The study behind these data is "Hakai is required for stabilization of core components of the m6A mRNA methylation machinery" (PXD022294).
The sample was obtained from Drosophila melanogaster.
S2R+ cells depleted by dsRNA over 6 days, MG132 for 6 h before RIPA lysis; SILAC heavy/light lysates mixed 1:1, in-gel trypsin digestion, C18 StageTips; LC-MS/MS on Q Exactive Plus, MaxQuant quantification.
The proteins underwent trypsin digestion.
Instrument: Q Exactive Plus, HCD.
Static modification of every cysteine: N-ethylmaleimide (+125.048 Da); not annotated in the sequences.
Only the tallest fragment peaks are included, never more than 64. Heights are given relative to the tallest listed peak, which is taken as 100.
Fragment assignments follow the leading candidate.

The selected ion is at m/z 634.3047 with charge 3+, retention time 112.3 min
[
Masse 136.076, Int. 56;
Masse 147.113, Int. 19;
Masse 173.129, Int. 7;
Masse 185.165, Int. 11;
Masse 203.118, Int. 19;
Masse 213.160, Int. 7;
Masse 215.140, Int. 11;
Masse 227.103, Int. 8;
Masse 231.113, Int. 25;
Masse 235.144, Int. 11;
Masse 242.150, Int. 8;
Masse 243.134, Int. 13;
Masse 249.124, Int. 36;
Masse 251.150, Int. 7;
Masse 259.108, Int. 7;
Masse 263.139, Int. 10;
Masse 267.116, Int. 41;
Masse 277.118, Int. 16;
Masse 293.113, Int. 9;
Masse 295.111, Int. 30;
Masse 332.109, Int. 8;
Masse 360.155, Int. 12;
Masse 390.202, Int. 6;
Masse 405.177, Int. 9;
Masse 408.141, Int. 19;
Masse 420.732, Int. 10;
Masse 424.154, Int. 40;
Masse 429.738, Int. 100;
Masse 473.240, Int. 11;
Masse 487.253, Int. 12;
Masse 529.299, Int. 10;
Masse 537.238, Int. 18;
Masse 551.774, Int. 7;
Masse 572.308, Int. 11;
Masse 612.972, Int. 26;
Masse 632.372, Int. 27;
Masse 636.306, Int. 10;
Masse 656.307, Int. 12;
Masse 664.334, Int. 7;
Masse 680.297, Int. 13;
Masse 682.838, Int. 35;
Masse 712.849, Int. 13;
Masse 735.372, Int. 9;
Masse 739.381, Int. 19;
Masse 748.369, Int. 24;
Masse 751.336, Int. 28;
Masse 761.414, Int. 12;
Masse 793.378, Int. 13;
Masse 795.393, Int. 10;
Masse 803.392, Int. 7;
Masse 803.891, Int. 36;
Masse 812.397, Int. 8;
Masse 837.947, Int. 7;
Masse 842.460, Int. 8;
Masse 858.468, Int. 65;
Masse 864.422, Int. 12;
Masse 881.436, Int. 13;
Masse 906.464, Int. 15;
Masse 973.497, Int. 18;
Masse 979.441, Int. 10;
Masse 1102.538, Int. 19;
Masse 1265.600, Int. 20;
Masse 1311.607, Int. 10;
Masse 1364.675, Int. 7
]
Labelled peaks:
y1 +K: 147.113
y5: 632.372
y6 +E: 761.414
y7 +P: 858.468
y7++: 429.738
y8 +D: 973.497
y8++: 487.253
y9 +E: 1102.538
y9++: 551.774
y10 +Y: 1265.600
y11 +V: 1364.675
y11++: 682.838
y12++ +I: 739.381
b2 +M[Oxidation]F: 295.111
b3 +E: 424.154
b4 +I: 537.238
b5 +V: 636.306
y7-H2O++: 420.732
y13-NH3++: 795.393
b2-CH4SO: 231.113
b3-CH4SO: 360.155
b4-CH4SO: 473.240
b5-CH4SO: 572.308
b6-CH4SO: 735.372
b8-CH4SO: 979.441
a2: 267.116
prec-CH4SO+++: 612.972
int IV-CO: 185.165
int IV: 213.160
int EI-CO: 215.140
int PE: 227.103
int VY-CO: 235.144
int EI: 243.134
int FE-CO: 249.124
int FE-H2O: 259.108
int VY: 263.139
int FE: 277.118
int YE: 293.113
int FEI: 390.202
int YED: 408.141
imm(Y): 136.076
Top hit: M[Oxidation]FEIVYEDPETQQKK (high)
Elemental formula: C84H129N19O29S | Theoretical neutral mass: 1899.8924 Da | Share of listed intensity explained: 74% | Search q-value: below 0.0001
Likely also present: LHEANDALQLEM[Oxidation]EQLK [z=3] - b2 251.150, y5 664.334, b6 680.297, b7 751.336, y6 793.378, b8 864.422, y7 906.464